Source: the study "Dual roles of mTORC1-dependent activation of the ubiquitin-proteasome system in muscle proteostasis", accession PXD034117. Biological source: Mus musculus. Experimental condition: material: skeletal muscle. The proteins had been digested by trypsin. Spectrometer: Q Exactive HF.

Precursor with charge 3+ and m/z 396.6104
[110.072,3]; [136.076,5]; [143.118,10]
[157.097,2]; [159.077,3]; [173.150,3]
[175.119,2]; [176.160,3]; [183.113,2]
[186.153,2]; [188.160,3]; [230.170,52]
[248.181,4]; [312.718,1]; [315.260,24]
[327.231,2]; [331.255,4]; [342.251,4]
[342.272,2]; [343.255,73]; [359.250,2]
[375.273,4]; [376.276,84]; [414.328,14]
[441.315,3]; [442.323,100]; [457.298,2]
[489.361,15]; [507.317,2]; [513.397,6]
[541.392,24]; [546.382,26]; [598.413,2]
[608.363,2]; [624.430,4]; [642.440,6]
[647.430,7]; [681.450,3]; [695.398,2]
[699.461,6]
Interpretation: [TMT6plex]-LVVTGLK[TMT6plex]
Confidence in the match: near certain
Modified residues: a TMT 6/10/11-plex tag on the N-terminus and a TMT 6/10/11-plex tag on K7 | Matched intensity: 87% | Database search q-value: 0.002 | Taxon: Mus musculus
Assignments: int TG 159.077; whole tag 230.170; a1 315.260; b1 343.255; y1-NH3 359.250; y1 376.276; a2 414.328; b2 442.323; y2 489.361; a3 513.397; b3 541.392; y3 546.382; b4-H2O 624.430; b4 642.440; y4 647.430; b5-H2O 681.450; b5 699.461